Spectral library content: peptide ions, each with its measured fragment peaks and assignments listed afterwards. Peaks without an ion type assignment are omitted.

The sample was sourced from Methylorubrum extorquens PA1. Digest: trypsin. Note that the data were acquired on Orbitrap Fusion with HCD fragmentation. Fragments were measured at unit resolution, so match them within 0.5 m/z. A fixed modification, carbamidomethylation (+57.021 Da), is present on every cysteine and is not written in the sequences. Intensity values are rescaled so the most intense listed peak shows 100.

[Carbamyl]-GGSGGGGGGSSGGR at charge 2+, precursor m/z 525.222
175.13 25 y1
232.03 10 y2
302.10 24 b4
341.10 7 b5-H2O
359.14 100 b5
360.15 11 b5+i
416.11 37 b6
417.16 8 b6+i
516.43 65 p-H2O(2+)
How sure: 85%